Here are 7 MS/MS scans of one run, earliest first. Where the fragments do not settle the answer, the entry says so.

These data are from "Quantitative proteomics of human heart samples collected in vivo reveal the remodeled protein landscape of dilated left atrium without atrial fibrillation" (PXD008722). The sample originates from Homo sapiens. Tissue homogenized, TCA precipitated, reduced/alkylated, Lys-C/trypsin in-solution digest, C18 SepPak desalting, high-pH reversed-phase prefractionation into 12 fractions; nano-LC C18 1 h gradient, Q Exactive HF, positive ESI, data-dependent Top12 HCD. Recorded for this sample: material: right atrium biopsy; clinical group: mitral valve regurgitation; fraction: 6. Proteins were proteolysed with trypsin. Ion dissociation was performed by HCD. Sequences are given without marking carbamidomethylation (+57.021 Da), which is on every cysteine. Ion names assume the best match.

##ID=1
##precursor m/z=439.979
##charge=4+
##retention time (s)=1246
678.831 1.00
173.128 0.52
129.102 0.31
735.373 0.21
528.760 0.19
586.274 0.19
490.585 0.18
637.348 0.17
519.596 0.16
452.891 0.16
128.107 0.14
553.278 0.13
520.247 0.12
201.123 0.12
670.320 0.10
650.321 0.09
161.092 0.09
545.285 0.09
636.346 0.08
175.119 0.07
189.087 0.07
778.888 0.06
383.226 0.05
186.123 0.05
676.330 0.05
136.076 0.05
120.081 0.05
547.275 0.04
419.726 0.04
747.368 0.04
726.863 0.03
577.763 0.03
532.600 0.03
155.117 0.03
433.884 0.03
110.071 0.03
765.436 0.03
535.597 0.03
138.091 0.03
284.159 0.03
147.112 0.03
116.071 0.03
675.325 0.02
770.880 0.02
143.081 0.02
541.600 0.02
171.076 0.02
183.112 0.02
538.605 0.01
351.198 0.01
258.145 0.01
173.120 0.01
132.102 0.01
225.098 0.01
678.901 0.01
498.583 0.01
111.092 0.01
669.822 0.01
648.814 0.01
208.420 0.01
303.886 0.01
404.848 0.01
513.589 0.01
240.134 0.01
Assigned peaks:
* 175.119 = y(1) +R
* 545.285 = y(4) +PCL
* 419.726 = y(6)^2 +HR
* 586.274 = y(8)^2 +DW[Dioxidation]
* 650.321 = y(9)^2 +K
* 433.884 = y(9)^3
* 678.831 = y(10)^2 +G
* 452.891 = y(10)^3
* 735.373 = y(11)^2 +L
* 490.585 = y(11)^3
* 778.888 = y(12)^2 +S
* 519.596 = y(12)^3
* 553.278 = y(13)^3 +T
* 201.123 = b(2) +VT
* 351.198 = b(7)^2
* 528.760 = b(9)^2 +W[Dioxidation]H
* 577.763 = y(8)-17^2
* 669.822 = y(10)-18^2
* 670.320 = y(10)-17^2
* 726.863 = y(11)-17^2
* 183.112 = b(2)-18
* 383.226 = b(4)-18
* 520.247 = b(9)-17^2
* 173.128 = a(2)
* 161.092 = internal TS-28
* 171.076 = internal TS-18
* 186.123 = internal GK
* 189.087 = internal TS
* 240.134 = internal SLG-18
* 258.145 = internal SLG
* 110.071 = imm. H
Ranking:
  VTSLGKDW[Dioxidation]HRPCLR (confidence 90%)

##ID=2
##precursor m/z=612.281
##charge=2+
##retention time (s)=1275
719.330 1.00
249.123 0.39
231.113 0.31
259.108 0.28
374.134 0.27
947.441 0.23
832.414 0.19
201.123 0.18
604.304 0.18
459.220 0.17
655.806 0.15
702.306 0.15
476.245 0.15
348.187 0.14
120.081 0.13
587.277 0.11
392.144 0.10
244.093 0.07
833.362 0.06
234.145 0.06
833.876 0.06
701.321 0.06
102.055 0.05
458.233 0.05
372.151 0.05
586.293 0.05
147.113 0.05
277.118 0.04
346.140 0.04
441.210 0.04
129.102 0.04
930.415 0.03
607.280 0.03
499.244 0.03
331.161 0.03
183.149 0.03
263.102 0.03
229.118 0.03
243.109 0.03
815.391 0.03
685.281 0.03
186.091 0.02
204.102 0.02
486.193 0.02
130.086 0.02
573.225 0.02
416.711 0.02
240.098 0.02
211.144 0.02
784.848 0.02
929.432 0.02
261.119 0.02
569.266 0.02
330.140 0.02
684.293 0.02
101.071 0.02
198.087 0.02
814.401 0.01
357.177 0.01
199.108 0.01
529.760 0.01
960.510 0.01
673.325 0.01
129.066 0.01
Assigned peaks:
* 147.113 = y(1) +K
* 234.145 = y(2) +S
* 348.187 = y(3) +N
* 476.245 = y(4) +Q
* 604.304 = y(5) +Q
* 719.330 = y(6) +N[Deamidated]
* 832.414 = y(7) +I
* 416.711 = y(7)^2
* 947.441 = y(8) +D
* 277.118 = b(2) +EF
* 392.144 = b(3) +D
* 129.102 = y(1)-18
* 130.086 = y(1)-17
* 331.161 = y(3)-17
* 458.233 = y(4)-18
* 459.220 = y(4)-17
* 586.293 = y(5)-18
* 587.277 = y(5)-17
* 701.321 = y(6)-18
* 702.306 = y(6)-17
* 814.401 = y(7)-18
* 815.391 = y(7)-17
* 929.432 = y(8)-18
* 930.415 = y(8)-17
* 259.108 = b(2)-18
* 374.134 = b(3)-18
* 102.055 = a(1)
* 249.123 = a(2)
* 201.123 = internal DI-28
* 229.118 = internal DI
* 243.109 = internal QN
* 244.093 = internal N[Deamidated]Q
* 263.102 = internal FD
* 330.140 = internal QNS
* 357.177 = internal IN[Deamidated]Q
* 372.151 = internal N[Deamidated]QQ
* 486.193 = internal N[Deamidated]QQN
* 101.071 = imm. Q
* 120.081 = imm. F
Ranking:
  EFDIN[Deamidated]QQNSK (confidence 99%)

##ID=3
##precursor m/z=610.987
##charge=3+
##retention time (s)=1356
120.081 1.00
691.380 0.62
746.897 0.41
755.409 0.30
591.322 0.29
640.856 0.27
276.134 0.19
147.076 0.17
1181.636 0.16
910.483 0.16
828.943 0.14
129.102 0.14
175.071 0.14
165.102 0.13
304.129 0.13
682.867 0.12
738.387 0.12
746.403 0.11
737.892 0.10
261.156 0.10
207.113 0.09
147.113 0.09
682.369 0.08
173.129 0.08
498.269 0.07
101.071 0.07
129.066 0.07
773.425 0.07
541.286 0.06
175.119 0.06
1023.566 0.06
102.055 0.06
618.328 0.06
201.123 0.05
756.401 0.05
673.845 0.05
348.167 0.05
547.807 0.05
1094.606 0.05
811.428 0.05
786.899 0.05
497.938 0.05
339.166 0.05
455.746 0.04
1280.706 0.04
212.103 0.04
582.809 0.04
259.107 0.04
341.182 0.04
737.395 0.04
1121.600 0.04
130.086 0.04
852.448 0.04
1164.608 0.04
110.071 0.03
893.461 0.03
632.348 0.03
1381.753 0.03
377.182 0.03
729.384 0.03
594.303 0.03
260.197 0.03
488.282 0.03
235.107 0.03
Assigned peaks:
* 147.113 = y(1) +K
* 261.156 = y(2) +N
* 488.282 = y(4) +NL
* 773.425 = y(6) +RE
* 910.483 = y(7) +H
* 455.746 = y(7)^2
* 1023.566 = y(8) +L
* 1094.606 = y(9) +A
* 547.807 = y(9)^2
* 1181.636 = y(10) +S
* 591.322 = y(10)^2
* 1280.706 = y(11) +V
* 640.856 = y(11)^2
* 1381.753 = y(12) +T
* 691.380 = y(12)^2
* 755.409 = y(13)^2 +Q
* 828.943 = y(14)^2 +F
* 175.071 = b(2) +SS
* 129.102 = y(1)-18
* 130.086 = y(1)-17
* 756.401 = y(6)-17
* 893.461 = y(7)-17
* 1164.608 = y(10)-17
* 582.809 = y(10)-17^2
* 632.348 = y(11)-17^2
* 682.369 = y(12)-18^2
* 682.867 = y(12)-17^2
* 746.403 = y(13)-18^2
* 746.897 = y(13)-17^2
* 304.129 = b(3)-18
* 147.076 = a(2)
* 173.129 = internal TV-28
* 201.123 = internal TV
* 207.113 = internal SF-28
* 235.107 = internal SF
* 276.134 = internal FQ
* 377.182 = internal FQT
* 101.071 = imm. Q
* 102.055 = imm. E
* 110.071 = imm. H
* 120.081 = imm. F
Ranking:
  SSFQTVSALHRENLNK (confidence 99%)

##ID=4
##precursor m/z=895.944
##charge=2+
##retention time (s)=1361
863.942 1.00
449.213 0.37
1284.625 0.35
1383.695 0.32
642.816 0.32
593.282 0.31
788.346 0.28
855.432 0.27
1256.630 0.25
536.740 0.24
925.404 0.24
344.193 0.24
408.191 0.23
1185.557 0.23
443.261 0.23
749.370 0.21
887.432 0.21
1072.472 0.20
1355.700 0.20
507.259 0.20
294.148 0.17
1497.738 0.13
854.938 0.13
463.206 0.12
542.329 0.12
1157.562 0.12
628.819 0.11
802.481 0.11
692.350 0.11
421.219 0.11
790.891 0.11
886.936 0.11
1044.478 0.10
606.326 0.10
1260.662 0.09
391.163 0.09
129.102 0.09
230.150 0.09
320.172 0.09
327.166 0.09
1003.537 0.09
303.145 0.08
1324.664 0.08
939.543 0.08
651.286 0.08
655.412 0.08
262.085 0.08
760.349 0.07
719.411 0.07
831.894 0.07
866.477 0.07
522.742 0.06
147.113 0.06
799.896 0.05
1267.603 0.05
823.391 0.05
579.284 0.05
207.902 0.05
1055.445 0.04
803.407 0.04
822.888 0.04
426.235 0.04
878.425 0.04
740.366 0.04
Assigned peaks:
* 147.113 = y(1) +K
* 294.148 = y(2) +M[Oxidation]
* 408.191 = y(3) +N
* 507.259 = y(4) +V
* 606.326 = y(5) +V
* 719.411 = y(6) +L
* 866.477 = y(7) +F
* 1003.537 = y(8) +H
* 320.172 = b(2) +YR
* 449.213 = b(3) +E
* 651.286 = b(4) +W[Oxidation]
* 788.346 = b(5) +H
* 925.404 = b(6) +H
* 463.206 = b(6)^2
* 1072.472 = b(7) +F
* 536.740 = b(7)^2
* 1185.557 = b(8) +L
* 593.282 = b(8)^2
* 1284.625 = b(9) +V
* 642.816 = b(9)^2
* 1383.695 = b(10) +V
* 692.350 = b(10)^2
* 1497.738 = b(11) +N
* 749.370 = b(11)^2
* 822.888 = b(12)^2 +M[Oxidation]
* 129.102 = y(1)-18
* 230.150 = y(2)-64
* 344.193 = y(3)-64
* 391.163 = y(3)-17
* 443.261 = y(4)-64
* 542.329 = y(5)-64
* 655.412 = y(6)-64
* 802.481 = y(7)-64
* 939.543 = y(8)-64
* 303.145 = b(2)-17
* 1055.445 = b(7)-17
* 1267.603 = b(9)-17
* 740.366 = b(11)-18^2
* 421.219 = a(3)
* 760.349 = a(5)
* 1044.478 = a(7)
* 1157.562 = a(8)
* 1256.630 = a(9)
* 1355.700 = a(10)
* 863.942 = parent-64^2
* 886.936 = parent-18^2
* 887.432 = parent-17^2
* 262.085 = internal NM[Oxidation]
* 823.391 = b(12)^2 M+1
Ranking:
  YREW[Oxidation]HHFLVVNM[Oxidation]K (confidence 75%)

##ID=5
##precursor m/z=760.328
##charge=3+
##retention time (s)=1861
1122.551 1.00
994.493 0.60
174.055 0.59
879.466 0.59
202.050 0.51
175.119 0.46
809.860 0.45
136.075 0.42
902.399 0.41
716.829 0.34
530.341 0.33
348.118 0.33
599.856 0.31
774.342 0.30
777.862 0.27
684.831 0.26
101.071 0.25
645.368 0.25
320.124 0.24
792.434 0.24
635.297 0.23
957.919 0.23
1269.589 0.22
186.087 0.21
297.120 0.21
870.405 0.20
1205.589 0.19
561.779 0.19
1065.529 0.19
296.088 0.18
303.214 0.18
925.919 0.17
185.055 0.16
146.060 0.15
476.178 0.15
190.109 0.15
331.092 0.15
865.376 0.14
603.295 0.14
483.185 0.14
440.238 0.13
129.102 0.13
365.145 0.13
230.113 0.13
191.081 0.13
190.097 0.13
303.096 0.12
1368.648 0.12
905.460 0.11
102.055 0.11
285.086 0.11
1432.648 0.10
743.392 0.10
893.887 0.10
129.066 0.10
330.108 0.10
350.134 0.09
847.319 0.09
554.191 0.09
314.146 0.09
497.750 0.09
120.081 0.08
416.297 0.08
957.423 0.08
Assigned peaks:
* 175.119 = y(1) +R
* 303.214 = y(2) +K
* 416.297 = y(3) +I
* 530.341 = y(4) +N
* 645.368 = y(5) +D
* 792.434 = y(6) +F
* 879.466 = y(7) +S
* 440.238 = y(7)^2
* 994.493 = y(8) +D
* 497.750 = y(8)^2
* 1065.529 = y(9) +A
* 1122.551 = y(10) +G
* 561.779 = y(10)^2
* 1269.589 = y(11) +M[Oxidation]
* 635.297 = y(11)^2
* 1432.648 = y(12) +Y
* 716.829 = y(12)^2
* 774.342 = y(13)^2 +D
* 809.860 = y(14)^2 +A
* 902.399 = y(16)^2 +GQ
* 348.118 = b(2) +W[Dioxidation]E
* 476.178 = b(3) +Q
* 847.319 = b(7)
* 1205.589 = y(11)-64
* 603.295 = y(11)-64^2
* 1368.648 = y(12)-64
* 684.831 = y(12)-64^2
* 777.862 = y(14)-64^2
* 865.376 = y(15)-17^2
* 870.405 = y(16)-64^2
* 893.887 = y(16)-17^2
* 957.423 = y(17)-18^2
* 957.919 = y(17)-17^2
* 330.108 = b(2)-18
* 191.081 = a(1)
* 320.124 = a(2)
* 129.066 = internal GA
* 186.087 = internal QG
* 314.146 = internal QGQ
* 350.134 = internal ADY
* 101.071 = imm. Q
* 102.055 = imm. E
* 120.081 = imm. F
* 136.075 = imm. Y
Ranking:
  W[Dioxidation]EQGQADYM[Oxidation]GADSFDNIKR (confidence 90%)

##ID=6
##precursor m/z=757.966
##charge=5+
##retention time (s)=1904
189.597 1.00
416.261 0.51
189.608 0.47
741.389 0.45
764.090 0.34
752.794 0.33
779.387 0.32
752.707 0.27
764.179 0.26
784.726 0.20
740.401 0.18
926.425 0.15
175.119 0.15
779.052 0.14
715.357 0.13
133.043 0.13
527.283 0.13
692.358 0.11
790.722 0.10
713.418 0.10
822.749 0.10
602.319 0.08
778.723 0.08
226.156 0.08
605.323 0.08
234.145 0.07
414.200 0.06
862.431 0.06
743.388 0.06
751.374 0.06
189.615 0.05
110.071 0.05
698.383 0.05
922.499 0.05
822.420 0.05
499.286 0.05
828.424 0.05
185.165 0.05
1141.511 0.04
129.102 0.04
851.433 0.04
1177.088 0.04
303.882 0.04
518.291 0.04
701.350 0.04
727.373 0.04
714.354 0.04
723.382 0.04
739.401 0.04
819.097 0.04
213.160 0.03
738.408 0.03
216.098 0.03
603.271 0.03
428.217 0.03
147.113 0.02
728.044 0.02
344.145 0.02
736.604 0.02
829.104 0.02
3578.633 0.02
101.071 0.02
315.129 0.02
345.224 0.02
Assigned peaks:
* 147.113 = y(1) +K
* 234.145 = y(2) +S
* 518.291 = y(5) +GNL
* 605.323 = y(6) +S
* 692.358 = y(7) +S
* 779.387 = y(8) +S
* 926.425 = y(9) +M[Oxidation]
* 1141.511 = y(11) +SQ
* 213.160 = b(2) +IV
* 738.408 = b(7)
* 922.499 = b(9) +PS
* 527.283 = b(15)^3
* 728.044 = b(21)^3
* 790.722 = b(23)^3 +ST
* 828.424 = b(24)^3 +I
* 129.102 = y(1)-18
* 862.431 = y(9)-64
* 1177.088 = b(23)-17^2
* 185.165 = a(2)
* 101.071 = imm. Q
* 110.071 = imm. H
* 133.043 = imm. C(cam)
Ranking:
  IVTHSLSPSPKPFTSSFHGSSSTICSQM[Oxidation]SSSGNLSK isolated at M+2 (confidence 90%)

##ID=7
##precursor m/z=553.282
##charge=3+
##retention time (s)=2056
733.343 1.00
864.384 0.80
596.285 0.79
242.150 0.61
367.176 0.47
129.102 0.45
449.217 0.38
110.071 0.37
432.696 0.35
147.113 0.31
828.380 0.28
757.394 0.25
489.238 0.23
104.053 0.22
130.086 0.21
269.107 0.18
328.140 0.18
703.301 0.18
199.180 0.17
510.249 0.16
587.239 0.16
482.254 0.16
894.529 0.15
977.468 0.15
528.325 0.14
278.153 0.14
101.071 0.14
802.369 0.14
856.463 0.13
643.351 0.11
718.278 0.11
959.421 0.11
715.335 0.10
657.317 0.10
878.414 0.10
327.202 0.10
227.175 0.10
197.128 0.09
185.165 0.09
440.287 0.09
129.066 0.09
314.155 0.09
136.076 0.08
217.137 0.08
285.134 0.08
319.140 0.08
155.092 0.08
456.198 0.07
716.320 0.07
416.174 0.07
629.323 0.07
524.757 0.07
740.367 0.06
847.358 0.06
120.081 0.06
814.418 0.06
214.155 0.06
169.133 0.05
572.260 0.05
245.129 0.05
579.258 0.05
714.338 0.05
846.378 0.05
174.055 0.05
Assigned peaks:
* 147.113 = y(1) +K
* 528.325 = y(5)
* 643.351 = y(6) +D
* 757.394 = y(7) +N
* 856.463 = y(8) +V
* 328.140 = b(2) +HW[Trp->Kynurenin]
* 572.260 = b(4) +PF
* 703.301 = b(5) +M
* 802.369 = b(6) +V
* 129.102 = y(1)-18
* 130.086 = y(1)-17
* 740.367 = y(7)-17
* 104.053 = imm. M
* 110.071 = imm. H
* 120.081 = imm. F
Ranking:
  HW[Trp->Kynurenin]PFMVVNDAGRPK (confidence 90%)